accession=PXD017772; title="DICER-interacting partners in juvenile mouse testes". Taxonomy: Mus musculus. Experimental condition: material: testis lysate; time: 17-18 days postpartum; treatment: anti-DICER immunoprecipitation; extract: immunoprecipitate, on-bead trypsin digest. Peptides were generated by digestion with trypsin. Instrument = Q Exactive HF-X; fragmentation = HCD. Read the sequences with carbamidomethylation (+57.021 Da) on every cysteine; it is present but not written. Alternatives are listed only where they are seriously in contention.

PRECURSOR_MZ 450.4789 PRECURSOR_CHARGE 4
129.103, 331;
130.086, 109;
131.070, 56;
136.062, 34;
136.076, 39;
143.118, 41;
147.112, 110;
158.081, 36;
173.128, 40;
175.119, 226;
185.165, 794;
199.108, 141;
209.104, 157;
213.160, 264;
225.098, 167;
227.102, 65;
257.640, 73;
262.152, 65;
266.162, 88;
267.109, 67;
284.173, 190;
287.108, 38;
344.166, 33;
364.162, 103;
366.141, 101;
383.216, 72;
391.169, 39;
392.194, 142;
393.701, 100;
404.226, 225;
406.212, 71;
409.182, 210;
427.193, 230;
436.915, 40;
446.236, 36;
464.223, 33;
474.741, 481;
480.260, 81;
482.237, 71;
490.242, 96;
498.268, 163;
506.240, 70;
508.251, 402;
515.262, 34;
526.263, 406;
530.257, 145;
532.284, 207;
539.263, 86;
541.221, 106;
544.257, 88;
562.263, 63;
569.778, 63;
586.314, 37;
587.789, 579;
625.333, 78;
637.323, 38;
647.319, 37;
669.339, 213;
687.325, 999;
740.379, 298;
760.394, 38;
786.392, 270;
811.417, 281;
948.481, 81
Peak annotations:
mz,ion
175.119,y(1)
404.226,y(4)
532.284,y(5)
669.339,y(6)
740.379,y(7)
811.417,y(8)
406.212,y(8)++
948.481,y(9)
474.741,y(9)++
539.263,y(10)++
587.789,y(11)++
392.194,y(11)+++
637.323,y(12)++
225.098,b(2)
427.193,b(4)
526.263,b(5)
625.333,b(6)
515.262,y(5)-NH3
257.640,y(5)-H2O++
409.182,b(4)-H2O
508.251,b(5)-H2O
498.268,a(5)
199.108,internal PE-CO
209.104,internal HA
227.102,internal PE
267.109,internal EH
364.162,internal PEH
Peptide: HSTTVVPEHAAHQGATR
Probability: 99%
Could also be: none in contention
Modifications: none; Elemental formula: C75H119N27O25; Theoretical neutral mass: 1797.8870 Da; Matched intensity: 52%; Cleavages seen: 12 of 16; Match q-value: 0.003; Protein: Endoribonuclease Dicer (Dicer1, Q8R418); Species: Mus musculus